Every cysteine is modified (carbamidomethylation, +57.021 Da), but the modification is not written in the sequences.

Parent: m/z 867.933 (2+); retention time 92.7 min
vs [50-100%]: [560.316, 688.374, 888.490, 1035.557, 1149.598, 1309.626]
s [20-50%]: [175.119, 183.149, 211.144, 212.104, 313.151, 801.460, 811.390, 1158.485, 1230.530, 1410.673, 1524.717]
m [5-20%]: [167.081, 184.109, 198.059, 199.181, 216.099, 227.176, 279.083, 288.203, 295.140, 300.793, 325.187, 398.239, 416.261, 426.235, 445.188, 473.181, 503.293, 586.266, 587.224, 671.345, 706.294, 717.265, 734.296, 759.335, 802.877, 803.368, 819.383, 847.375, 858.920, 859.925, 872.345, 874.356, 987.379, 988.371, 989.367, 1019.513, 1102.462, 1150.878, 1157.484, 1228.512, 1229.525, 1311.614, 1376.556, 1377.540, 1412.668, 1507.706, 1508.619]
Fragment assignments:
y_1+ +R: 175.119
y_2+ +L: 288.203
y_3+ +Q: 416.261
y_4+ +S: 503.293
y_5+ +G: 560.316
y_6+ +Q: 688.374
y_7+ +I: 801.460
y_8+ +S: 888.490
y_9+ +F: 1035.557
y_10+ +N: 1149.598
y_11+ +C: 1309.626
y_12+ +T: 1410.673
y_13+ +N: 1524.717
y_14++ +P: 811.390
b_2+ +LP: 211.144
b_3+ +N: 325.187
b_4+ +T: 426.235
b_5+ +C: 586.266
b_7+ +NF: 847.375
y_6-NH3+: 671.345
y_13-NH3+: 1507.706
y_14-NH3++: 802.877
a_2+: 183.149
a_4+: 398.239
a_7+: 819.383
prec-H2O++: 858.920
PN-CO internal: 184.109
PN internal: 212.104
NT internal: 216.099
PNT-H2O internal: 295.140
PNT internal: 313.151
PNTC internal: 473.181
PNTCN internal: 587.224
PNTCNF internal: 734.296
Suggested sequence: LPNTCNFSIQGSQLR, probability 0.99
PTMs: only the fixed ones
Matched intensity: 73%
Source protein: Selenocysteine lyase (Scly, Q68FT9)
Neutral mass: 1733.851 Da
Order not fixed by the main ion series: none

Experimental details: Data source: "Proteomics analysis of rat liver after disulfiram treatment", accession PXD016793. Organism(s): Rattus norvegicus. Sample conditions: strain: Sprague-Dawley; material: liver; treatment: none (standard diet alone); dose: 0 mg/kg body weight; medium: standard diet; time: 12 weeks. The digesting enzyme was trypsin. The instrument in this experiment was Q Exactive; ions were fragmented by HCD.